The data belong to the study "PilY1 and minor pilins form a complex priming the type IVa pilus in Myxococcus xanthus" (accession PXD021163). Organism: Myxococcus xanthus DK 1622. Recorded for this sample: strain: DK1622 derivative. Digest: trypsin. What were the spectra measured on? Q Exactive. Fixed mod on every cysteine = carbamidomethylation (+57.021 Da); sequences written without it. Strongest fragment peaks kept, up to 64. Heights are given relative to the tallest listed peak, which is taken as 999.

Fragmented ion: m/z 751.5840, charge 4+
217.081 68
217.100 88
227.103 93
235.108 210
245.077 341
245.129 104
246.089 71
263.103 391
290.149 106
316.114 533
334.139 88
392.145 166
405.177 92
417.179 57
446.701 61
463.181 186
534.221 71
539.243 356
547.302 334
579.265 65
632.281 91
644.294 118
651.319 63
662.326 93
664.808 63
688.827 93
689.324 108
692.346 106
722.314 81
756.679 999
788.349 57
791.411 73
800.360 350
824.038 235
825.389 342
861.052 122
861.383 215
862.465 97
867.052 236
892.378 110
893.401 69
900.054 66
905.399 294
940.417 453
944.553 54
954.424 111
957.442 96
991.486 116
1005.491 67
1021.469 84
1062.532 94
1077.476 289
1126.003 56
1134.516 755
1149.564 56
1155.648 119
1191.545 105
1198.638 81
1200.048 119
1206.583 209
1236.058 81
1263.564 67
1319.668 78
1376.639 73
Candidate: AAFDEAMPEQHREDLWHDYDQMLR
How sure: 0.99
Modifications: none | Theoretical neutral mass: 3002.3076 Da | Backbone bonds with an ion: 15 of 23 | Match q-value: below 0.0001 | From protein: Tryptophan halogenase (MXAN_1285, Q1DCT1) | Residues: 366-389
Peak identities: 217.081 [int. DE-CO]; 227.103 [int. PE]; 235.108 [int. FD-CO]; 245.077 [int. DE]; 263.103 [int. FD]; 290.149 [b3]; 316.114 [int. DEA]; 334.139 [int. AFD]; 392.145 [int. FDE]; 405.177 [b4]; 463.181 [int. AFDE]; 534.221 [b5]; 539.243 [y8²⁺]; 547.302 [y4]; 632.281 [y9²⁺]; 662.326 [y5]; 688.827 [y10²⁺]; 689.324 [y10²⁺+i]; 756.679 [y17³⁺]; 800.360 [y18³⁺]; 824.038 [y19³⁺]; 825.389 [y6]; 867.052 [y20³⁺]; 905.399 [y21³⁺]; 940.417 [y7]; 954.424 [y22³⁺]; 957.442 [y14²⁺]; 1021.469 [y15²⁺]; 1077.476 [y8]; 1126.003 [y17-NH3²⁺]; 1134.516 [y17²⁺]; 1200.048 [y18²⁺]; 1263.564 [y9]; 1376.639 [y10]